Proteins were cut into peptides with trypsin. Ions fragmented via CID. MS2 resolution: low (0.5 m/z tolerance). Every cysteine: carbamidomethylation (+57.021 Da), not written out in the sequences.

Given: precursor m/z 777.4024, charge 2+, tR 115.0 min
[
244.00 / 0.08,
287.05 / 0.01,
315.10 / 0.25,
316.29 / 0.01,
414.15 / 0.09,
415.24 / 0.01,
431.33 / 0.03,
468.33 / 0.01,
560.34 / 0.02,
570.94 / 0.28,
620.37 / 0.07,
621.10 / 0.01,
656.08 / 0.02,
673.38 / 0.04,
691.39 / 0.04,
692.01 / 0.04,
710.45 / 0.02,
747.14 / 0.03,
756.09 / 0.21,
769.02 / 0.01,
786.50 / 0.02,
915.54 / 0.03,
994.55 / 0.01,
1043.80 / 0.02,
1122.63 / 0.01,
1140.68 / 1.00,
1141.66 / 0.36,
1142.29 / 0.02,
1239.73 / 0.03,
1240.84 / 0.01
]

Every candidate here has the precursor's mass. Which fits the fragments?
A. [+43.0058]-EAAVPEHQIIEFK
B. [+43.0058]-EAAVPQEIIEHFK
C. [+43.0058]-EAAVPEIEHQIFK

B

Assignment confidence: 0.90
Fragment ions: y3+ at 431.33 | y4+ at 560.34 | y5+ at 673.38 | y7+ at 915.54 | y9+ at 1140.68 | y9++ at 570.94 | y10+ at 1239.73 | y10++ at 620.37 | y11++ at 656.08 | y12++ at 691.39 | b2+ at 244.00 | b3+ at 315.10 | b4+ at 414.15 | b9+ at 994.55 | y9-H2O+ at 1122.63 | b4+ M+1 at 415.24 | y9+ M+1 at 1141.66 | y10+ M+1 at 1240.84